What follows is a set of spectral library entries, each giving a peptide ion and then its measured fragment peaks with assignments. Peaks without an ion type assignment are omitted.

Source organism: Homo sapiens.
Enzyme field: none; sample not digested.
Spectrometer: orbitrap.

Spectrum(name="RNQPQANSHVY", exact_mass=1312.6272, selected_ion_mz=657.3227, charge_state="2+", mass_to_charge=[110.07, 136.08, 182.08, 197.10, 209.14, 225.10, 237.13, 271.15, 281.15, 324.16, 339.14, 371.21, 382.19, 399.21, 418.21, 498.23, 505.24, 596.33, 607.30, 624.32, 648.81, 667.37, 695.36, 781.41, 792.38, 809.40, 868.44, 878.43, 896.43, 915.44, 1015.48, 1016.47, 1033.49, 1104.57, 1132.56, 1313.63], int=[100, 1, 3, 8, 5, 5, 7, 2, 7, 4, 1, 2, 3, 15, 7, 1, 3, 1, 2, 10, 4, 2, 10, 4, 2, 27, 16, 29, 90, 4, 28, 6, 94, 13, 25, 60], ion=["H immonium", "Y immonium", "y_1", "int(SH-CO)", "int(HV-CO)", "int(SH)", "int(HV)", "b_2", "y_2", "int(SHV)", "int(NSH)", "a_3", "b_3-NH3", "b_3", "y_3", "int(PQANS)", "y_4", "a_5", "b_5-NH3", "b_5", "precursor-NH3 2+", "a_6", "b_6", "a_7", "b_7-NH3", "b_7", "a_8", "b_8-H2O", "b_8", "y_8", "b_9-H2O", "b_9-NH3", "b_9", "a_10", "b_10", "precursor"])
How sure: 99%